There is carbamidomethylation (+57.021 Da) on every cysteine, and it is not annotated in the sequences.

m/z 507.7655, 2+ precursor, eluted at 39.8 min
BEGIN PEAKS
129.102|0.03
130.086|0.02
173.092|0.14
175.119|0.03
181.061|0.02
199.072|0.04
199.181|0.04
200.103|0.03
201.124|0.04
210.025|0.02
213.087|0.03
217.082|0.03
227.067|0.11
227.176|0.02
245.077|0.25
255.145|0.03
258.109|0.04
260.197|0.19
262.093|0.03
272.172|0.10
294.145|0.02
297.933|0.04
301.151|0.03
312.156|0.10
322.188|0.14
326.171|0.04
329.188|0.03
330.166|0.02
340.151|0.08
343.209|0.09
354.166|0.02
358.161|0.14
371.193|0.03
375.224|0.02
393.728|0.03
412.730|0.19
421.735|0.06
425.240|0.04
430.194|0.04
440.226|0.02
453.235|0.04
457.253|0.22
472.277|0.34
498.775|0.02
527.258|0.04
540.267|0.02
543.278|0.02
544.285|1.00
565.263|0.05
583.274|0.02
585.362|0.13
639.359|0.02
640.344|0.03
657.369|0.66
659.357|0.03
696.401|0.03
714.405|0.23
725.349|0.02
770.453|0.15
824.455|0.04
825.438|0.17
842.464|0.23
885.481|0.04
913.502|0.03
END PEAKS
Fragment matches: y1 +R = 175.119; y2 +P = 272.172; y3 +A = 343.209; y4 +N = 457.253; y5 +S = 544.285; y6 +L = 657.369; y6^2 = 329.188; y7 +I = 770.453; y8 +D = 885.481; b2 +ED = 245.077; b3 +I = 358.161; y2-NH3 = 255.145; y4-NH3 = 440.226; y5-NH3 = 527.258; y6-H2O = 639.359; y6-NH3 = 640.344; b2-H2O = 227.067; b3-H2O = 340.151; b4-H2O = 453.235; b5-H2O = 540.267; b7-H2O = 725.349; a2 = 217.082; a3 = 330.166; internal IL-CO = 199.181; internal LS = 201.124; internal IL = 227.176
Sequence: EDILSNAPR [secure]
Modifications: none
Formula: C42H71N13O16
Precursor error: +2.2 ppm
Matched intensity: 55%
Cleavages seen: 8 of 8
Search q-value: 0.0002
Protein match: Aspartyl/glutamyl-tRNA(Asn/Gln) amidotransferase subunit C (gatC, Q3ZYM6)
Position in protein: 74-82
Protein's organism: Dehalococcoides mccartyi
Neutral mass: 1013.516 Da
Probable second peptide in the scan: TAQELPDLK (2+, m/z 507.78): b2 = 173.092; y2 = 260.197; b3 = 301.151; y3 = 375.224; b4 = 430.194; y4 = 472.277; b5 = 543.278; y5 = 585.362; y6 = 714.405; y7 = 842.464; y8 = 913.502

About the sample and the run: Origin (species): Dehalococcoides mccartyi CBDB1. The study examines how the proteome and the lysine acetylome of the organohalide-respiring bacterium Dehalococcoides mccartyi strain CBDB1 change across growth phases when it grows on 1,2,3-trichlorobenzene. Triplicate cultures were harvested in exponential and stationary phase. A second experiment also covered the inoculum and a control culture without electron acceptor, alongside transcript quantification of reductive dehalogenase genes. Experimental condition: strain: CBDB1; material: cells; medium: carbonate-buffered synthetic medium with acetate, hydrogen and 1,2,3-trichlorobenzene. Protein digestion was performed with trypsin.